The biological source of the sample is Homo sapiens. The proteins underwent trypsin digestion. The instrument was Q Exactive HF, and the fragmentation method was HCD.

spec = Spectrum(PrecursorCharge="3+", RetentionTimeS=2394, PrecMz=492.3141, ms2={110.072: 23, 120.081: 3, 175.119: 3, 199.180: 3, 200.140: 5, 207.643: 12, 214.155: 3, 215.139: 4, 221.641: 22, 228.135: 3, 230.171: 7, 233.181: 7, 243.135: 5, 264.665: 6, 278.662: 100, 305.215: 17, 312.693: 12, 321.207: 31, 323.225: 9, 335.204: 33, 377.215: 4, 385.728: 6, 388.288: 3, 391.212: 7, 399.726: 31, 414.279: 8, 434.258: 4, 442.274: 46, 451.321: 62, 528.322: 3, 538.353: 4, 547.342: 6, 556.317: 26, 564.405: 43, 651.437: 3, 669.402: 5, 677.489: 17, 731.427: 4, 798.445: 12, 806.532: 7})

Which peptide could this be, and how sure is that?
(tmtpro)-HNLEIIK(tmtpro) (prob. 99%)

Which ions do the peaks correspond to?
H immonium	110.072
int(NL-CO)	200.140
int(LE-CO)	215.139
b1++	221.641
int(NL)	228.135
int(LE)	243.135
b2++	278.662
cleaved tag	305.215
b3++	335.204
b4-NH3++	391.212
b4++	399.726
a1	414.279
b1	442.274
y1	451.321
a2	528.322
b2	556.317
y2	564.405
b3	669.402
y3	677.489
b4	798.445
y4	806.532

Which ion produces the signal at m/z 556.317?
m/z 556.317: b2, the first 2 residues (HN), charge 1+.